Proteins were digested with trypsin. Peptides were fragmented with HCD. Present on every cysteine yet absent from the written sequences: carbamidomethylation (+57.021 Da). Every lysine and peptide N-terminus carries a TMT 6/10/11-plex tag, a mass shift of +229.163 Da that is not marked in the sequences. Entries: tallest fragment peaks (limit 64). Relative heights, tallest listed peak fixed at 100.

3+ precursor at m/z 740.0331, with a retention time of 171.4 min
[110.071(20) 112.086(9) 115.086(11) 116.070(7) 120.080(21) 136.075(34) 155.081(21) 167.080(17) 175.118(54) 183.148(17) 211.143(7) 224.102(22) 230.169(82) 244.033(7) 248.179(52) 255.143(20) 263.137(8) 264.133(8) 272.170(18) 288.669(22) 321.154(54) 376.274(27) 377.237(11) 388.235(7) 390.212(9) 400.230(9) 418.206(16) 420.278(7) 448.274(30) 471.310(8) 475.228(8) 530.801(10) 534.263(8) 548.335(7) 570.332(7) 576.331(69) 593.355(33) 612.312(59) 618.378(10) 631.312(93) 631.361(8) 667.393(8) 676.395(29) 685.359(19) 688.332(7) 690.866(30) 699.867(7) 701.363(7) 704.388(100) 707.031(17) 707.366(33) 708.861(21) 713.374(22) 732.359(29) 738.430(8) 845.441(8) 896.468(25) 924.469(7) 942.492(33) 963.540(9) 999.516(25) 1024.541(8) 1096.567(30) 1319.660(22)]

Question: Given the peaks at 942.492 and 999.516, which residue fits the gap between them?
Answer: Difference 57.024, in line with glycine (G) (residue mass 57.021).

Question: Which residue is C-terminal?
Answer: Arginine (R).

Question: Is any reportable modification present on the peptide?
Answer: Yes (phosphorylation on S8).

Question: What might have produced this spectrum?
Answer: FAQQPPGS(+79.97)PGPLTPGAGSSR [very strong, 99%]

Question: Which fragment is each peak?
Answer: 112.09 immonium R-NH3 | 120.08 immonium F | 155.08 int PG | 175.12 y1 | 183.15 int PL-CO | 211.14 int PL | 230.17 cleaved tag | 377.24 b1 | 420.28 a2 | 448.27 b2 | 534.26 y6 | 548.34 a3 | 576.33 b3 | 631.31 y7 | 676.40 a4 | 704.39 b4 | 707.37 parent-H3PO4 3+ | 708.86 y16-H3PO4 2+ | 732.36 y8 | 845.44 y9 | 942.49 y10 | 999.52 y11 | 1024.54 b8-H3PO4 | 1096.57 y12 | 1319.66 y15-H3PO4

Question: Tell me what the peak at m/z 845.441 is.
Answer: The ion y9 gives the peak at m/z 845.441; it corresponds to the last 9 residues (LTPGAGSSR), charge 1+.

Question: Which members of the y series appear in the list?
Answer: y1, y6, y7, y8, y9, y10, y11 and y12.